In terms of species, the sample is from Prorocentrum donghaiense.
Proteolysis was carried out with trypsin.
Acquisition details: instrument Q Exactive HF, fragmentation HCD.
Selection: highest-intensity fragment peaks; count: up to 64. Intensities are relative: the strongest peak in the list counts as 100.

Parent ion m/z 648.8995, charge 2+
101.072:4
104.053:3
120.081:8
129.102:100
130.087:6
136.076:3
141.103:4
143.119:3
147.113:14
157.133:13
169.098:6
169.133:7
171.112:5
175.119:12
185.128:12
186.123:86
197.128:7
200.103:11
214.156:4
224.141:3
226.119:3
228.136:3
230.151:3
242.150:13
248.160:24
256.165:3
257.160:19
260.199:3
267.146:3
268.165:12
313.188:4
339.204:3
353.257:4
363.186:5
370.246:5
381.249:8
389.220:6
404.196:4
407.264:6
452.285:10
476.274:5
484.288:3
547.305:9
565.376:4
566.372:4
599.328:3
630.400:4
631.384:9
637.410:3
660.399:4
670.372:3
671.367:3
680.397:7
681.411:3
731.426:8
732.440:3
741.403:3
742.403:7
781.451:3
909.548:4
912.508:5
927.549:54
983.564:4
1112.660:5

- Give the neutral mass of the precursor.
  1295.784 Da, which is the difference m/z − 1.00728 multiplied by 2.

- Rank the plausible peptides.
  IAGKPVAIALDTK - 99%

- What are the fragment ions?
  m/z 129.102: y_1-H2O
m/z 927.549: y_9
m/z 248.160: y_2
m/z 257.160: int. AGK
m/z 147.113: y_1
m/z 242.150: b_3
m/z 157.133: a_2
m/z 185.128: b_2
m/z 268.165: int. PVA
m/z 452.285: int. PVAIA
m/z 547.305: y_5
m/z 731.426: y_7
m/z 381.249: int. PVAI
m/z 130.087: y_1-NH3
m/z 476.274: y_4
m/z 370.246: b_4
m/z 1112.660: y_11
m/z 363.186: y_3
m/z 660.399: y_6
m/z 214.156: a_3
m/z 566.372: b_6
m/z 909.548: y_9-H2O
m/z 224.141: b_3-H2O
m/z 230.151: y_2-H2O
m/z 637.410: b_7
m/z 256.165: int. AIA

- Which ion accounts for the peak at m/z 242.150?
  What appears at m/z 242.150 is b_3, namely the first 3 residues (IAG), charge 1+.